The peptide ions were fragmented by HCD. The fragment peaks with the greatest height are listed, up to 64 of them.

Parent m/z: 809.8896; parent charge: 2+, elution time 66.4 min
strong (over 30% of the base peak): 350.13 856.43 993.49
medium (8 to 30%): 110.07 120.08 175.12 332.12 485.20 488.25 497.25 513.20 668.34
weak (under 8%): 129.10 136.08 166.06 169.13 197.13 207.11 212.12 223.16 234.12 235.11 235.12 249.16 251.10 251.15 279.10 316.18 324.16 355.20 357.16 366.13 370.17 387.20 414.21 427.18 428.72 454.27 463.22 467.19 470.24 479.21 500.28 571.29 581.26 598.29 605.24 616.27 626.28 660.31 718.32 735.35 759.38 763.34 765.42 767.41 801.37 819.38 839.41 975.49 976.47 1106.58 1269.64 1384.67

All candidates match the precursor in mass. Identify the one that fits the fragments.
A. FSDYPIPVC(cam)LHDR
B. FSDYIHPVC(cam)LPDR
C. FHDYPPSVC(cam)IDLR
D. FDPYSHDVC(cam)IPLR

(B)
Matched b and y fragment ions: 7 for A, 17 for B, 1 for C and 1 for D.

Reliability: 0.99
Peak labels: 175.12 y_1, 387.20 y_3, 500.28 y_4, 660.31 y_5, 759.38 y_6, 856.43 y_7, 428.72 y_7²⁺, 993.49 y_8, 497.25 y_8²⁺, 1106.58 y_9, 1269.64 y_10, 1384.67 y_11, 235.11 b_2, 350.13 b_3, 513.20 b_4, 626.28 b_5, 763.34 b_6, 370.17 y_3-NH3, 839.41 y_7-NH3, 975.49 y_8-H2O, 976.47 y_8-NH3, 488.25 y_8-H2O²⁺, 332.12 b_3-H2O, 207.11 a_2, 485.20 a_4, 598.29 a_5, 735.35 a_6, 801.37 precursor-NH3²⁺, 169.13 int(PV-CO), 197.13 int(PV), 223.16 int(IH-CO), 235.12 int(HP), 251.10 int(DY-CO), 251.15 int(IH), 279.10 int(DY), 357.16 int(PVC(cam)), 366.13 int(SDY), 414.21 int(YIH), 470.24 int(PVC(cam)L), 479.21 int(SDYI), 110.07 imm. H, 120.08 imm. F, 136.08 imm. Y